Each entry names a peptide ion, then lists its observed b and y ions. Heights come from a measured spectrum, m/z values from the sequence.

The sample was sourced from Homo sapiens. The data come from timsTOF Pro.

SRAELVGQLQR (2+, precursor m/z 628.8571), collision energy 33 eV
416.2616 999 y3
444.2201 765 b4
544.3202 136 y4
601.3416 321 y5
713.3940 493 b7
813.4941 555 y7
841.4526 530 b8
942.5367 789 y8

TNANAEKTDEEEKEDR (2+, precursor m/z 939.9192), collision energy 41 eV
287.1350 999 b3
290.1459 154 y2
601.2576 661 b6
729.3526 154 b7
934.4113 999 y7

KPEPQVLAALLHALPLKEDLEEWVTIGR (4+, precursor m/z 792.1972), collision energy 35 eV
226.1550 973 b2
273.1739 880 y5^2
345.2245 500 y3
355.1976 302 b3
366.2136 723 y6^2
396.7343 920 b7^2
446.2722 986 y4
495.2562 683 y8^2
524.3135 736 b10^2
545.3406 473 y5
649.3850 513 b12^2
684.9036 973 b13^2
731.4199 131 y6
737.8804 408 y12^2
741.4456 565 b14^2
792.4614 776 b7
842.9489 631 y14^2
846.5140 289 b16^2
860.4625 145 y7
863.4985 131 b8
910.5615 999 b17^2
934.5356 552 b9
935.0095 644 y16^2
989.5051 302 y8
1003.5389 710 y17^2
1047.6198 131 b10
1102.5891 421 y9
1160.7037 421 b11
1346.6587 158 y11

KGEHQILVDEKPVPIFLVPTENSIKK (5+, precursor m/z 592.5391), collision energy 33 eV
275.2078 169 y2
290.6455 408 b5^2
315.1663 492 b3
347.1876 520 b6^2
388.2918 162 y3
403.7296 626 b7^2
410.2322 162 y7^2
452.2252 450 b4
453.2638 605 b8^2
458.7585 999 y8^2
475.3239 429 y4
508.2928 225 y9^2
510.7773 471 b9^2
575.2986 295 b10^2
580.2838 535 b5
589.3668 246 y5
638.3690 302 y11^2
639.3461 169 b11^2
687.8724 471 b12^2
693.3679 359 b6
718.4094 218 y6
737.4066 302 b13^2
743.4374 324 y13^2
806.4519 310 b7
819.4570 500 y7
842.4750 380 b15^2
905.5203 197 b8
905.5455 77 y16^2
916.0093 500 b16^2
916.5098 823 y8
972.5513 77 b17^2
1015.5782 190 y9
1020.5472 98 b9
1022.0855 70 b18^2
1128.6624 84 y10
1149.5898 260 b10
1275.7307 295 y11
1473.8060 148 b13

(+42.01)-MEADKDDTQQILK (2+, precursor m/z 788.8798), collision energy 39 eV
260.1969 588 y2
303.1009 598 b2
373.2809 255 y3
374.1380 401 b3
489.1650 98 b4
501.3395 490 y4
617.2599 284 b5
629.3981 421 y5
730.4457 98 y6
732.2869 264 b6
845.4727 715 y7
847.3138 274 b7
948.3615 372 b8
960.4996 999 y8
1076.4200 313 b9
1088.5946 568 y9
1203.6216 215 y10
1204.4786 108 b10
1274.6587 206 y11
1317.5627 725 b11
1403.7013 509 y12
1430.6467 421 b12

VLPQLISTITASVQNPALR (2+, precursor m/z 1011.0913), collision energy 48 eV
288.2030 655 y2
310.2125 999 b3
438.2711 355 b4
456.2929 877 y4
551.3552 577 b5
570.3358 122 y5
664.4392 733 b6
698.3944 422 y6
751.4713 566 b7
852.5189 311 b8
884.4948 843 y8
955.5320 766 y9
965.6030 278 b9
1056.5796 389 y10
1066.6506 266 b10
1169.6637 233 y11
1270.7114 300 y12
1357.7434 333 y13
1470.8275 122 y14

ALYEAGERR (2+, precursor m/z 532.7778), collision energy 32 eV
331.2201 999 y2
348.1918 895 b3
460.2627 500 y3
477.2344 244 b4
517.2841 256 y4
588.3212 453 y5
717.3638 639 y6
734.3356 813 b7
880.4272 407 y7
890.4366 476 b8

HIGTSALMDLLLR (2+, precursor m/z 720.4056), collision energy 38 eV
251.1503 619 b2
288.2030 689 y2
401.2871 110 y3
409.2194 639 b4
496.2514 669 b5
514.3712 999 y4
567.2885 220 b6
629.3981 549 y5
680.3726 470 b7
760.4386 639 y6
811.4131 220 b8
873.5226 260 y7
926.4400 230 b9
944.5598 100 y8
1031.5918 709 y9
1039.5240 230 b10
1132.6394 440 y10
1189.6609 709 y11
1302.7450 200 y12

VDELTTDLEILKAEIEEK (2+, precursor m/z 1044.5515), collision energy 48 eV
276.1554 913 y2
344.1452 698 b3
518.2820 107 y4
558.2770 451 b5
647.3246 999 y5
718.3618 505 y6
774.3516 612 b7
846.4567 924 y7
887.4357 215 b8
959.5408 247 y8
1016.4783 140 b9
1129.5623 226 b10
1201.6675 311 y10

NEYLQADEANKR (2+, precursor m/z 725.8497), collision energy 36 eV
244.0928 599 b2
407.1561 899 b3
417.2568 642 y3
488.2939 314 y4
520.2402 143 b4
617.3365 856 y5
648.2988 485 b5
732.3635 856 y6
803.4006 999 y7
931.4592 699 y8
1044.5432 428 y9
1207.6066 143 y10

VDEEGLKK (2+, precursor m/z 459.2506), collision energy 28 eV
215.1026 183 b2
275.2078 98 y2
344.1452 47 b3
388.2918 47 y3
445.3133 516 y4
530.2093 72 b5
574.3559 263 y5
643.2933 82 b6
703.3985 655 y6
771.3883 18 b7
818.4254 999 y7

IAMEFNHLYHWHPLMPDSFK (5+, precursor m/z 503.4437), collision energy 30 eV
294.1812 193 y2
297.1501 424 y5^2
316.1689 106 b3
381.2133 373 y3
496.2402 967 y4
536.2682 589 y9^2
560.2682 124 b9^2
593.2930 999 y5
628.7977 101 b10^2
629.3079 46 y10^2
697.8373 221 y11^2
706.3229 110 b6
721.8373 359 b11^2
724.3334 239 y6
790.3668 272 b12^2
835.9110 60 y13^2
837.4175 115 y7
838.8932 212 b13^2
843.3818 193 b7
895.4352 92 b14^2
934.4703 327 y8
1071.5292 106 y9
1119.5292 198 b9
1256.5881 138 b10
1257.6085 55 y10

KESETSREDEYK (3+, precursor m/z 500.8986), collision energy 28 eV
310.1761 503 y2
420.1983 214 y6^2
439.2187 107 y3
514.2382 174 y8^2
531.7385 290 b9^2
578.7595 214 y9^2
596.2598 297 b10^2
622.2755 301 y10^2
662.2991 44 b6
677.7915 285 b11^2
683.2883 349 y5
686.7968 999 y11^2
926.4214 99 y7
1027.4691 174 y8
1062.4698 186 b9
1156.5117 99 y9
1243.5437 95 y10

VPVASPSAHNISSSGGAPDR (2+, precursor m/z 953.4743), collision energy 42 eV
296.1969 137 b3
367.2340 465 b4
387.1987 684 y3
454.2660 520 b5
659.3107 370 y7
709.3879 356 b8
746.3428 329 y8
833.3748 178 y9
846.4468 164 b9
946.4589 999 y10
1060.5018 150 y11
1197.5607 397 y12
1452.6826 274 y15